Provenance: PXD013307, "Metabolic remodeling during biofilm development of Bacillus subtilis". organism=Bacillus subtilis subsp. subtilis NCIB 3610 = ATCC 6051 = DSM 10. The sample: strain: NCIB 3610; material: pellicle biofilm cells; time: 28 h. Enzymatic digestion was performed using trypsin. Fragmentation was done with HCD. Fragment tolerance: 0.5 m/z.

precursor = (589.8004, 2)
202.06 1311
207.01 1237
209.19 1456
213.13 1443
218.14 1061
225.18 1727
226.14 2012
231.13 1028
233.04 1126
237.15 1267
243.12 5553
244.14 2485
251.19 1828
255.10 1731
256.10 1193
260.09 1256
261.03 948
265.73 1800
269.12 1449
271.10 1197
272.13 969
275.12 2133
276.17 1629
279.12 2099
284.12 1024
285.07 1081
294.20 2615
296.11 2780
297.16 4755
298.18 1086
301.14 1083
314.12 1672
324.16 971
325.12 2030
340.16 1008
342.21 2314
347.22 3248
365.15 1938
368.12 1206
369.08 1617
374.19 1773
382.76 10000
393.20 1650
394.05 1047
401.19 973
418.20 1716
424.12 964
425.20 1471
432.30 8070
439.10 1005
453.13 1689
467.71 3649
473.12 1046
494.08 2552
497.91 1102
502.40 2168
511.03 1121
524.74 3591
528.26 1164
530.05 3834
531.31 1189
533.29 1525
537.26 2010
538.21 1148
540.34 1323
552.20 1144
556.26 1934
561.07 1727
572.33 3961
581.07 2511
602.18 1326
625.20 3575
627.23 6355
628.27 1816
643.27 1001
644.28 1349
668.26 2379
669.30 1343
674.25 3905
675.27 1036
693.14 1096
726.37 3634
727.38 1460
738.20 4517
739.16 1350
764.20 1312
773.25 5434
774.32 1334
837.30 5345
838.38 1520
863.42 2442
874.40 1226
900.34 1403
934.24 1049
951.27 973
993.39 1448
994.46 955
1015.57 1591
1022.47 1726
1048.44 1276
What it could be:
  ANGVVLMEAM(+15.99)K (98%)
Calculated monoisotopic mass: 1177.5835 Da | Bond coverage: 8 of 10 | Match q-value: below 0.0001 | Protein match: scyllo-inositol 2-dehydrogenase (NADP(+)) IolU (iolU, O05265) | Location: 112-122 | Taxon: Bacillus subtilis | Order taken from the database: A1-N2, M10-K11
Fragment assignments: [(243.12, "b3"), (837.30, "y7"), (738.20, "y6"), (625.20, "y5"), (347.22, "y3-H2O"), (294.20, "y2"), (494.08, "y4"), (668.26, "b7-NH3"), (342.21, "b4"), (325.12, "b4-NH3"), (226.14, "b3-NH3"), (537.26, "b6-NH3"), (365.15, "y3"), (314.12, "a4"), (838.38, "y7+i"), (993.39, "y9"), (739.16, "y6+i"), (669.30, "b7-NH3+i"), (324.16, "b4-H2O"), (424.12, "b5-NH3"), (994.46, "y9+i")]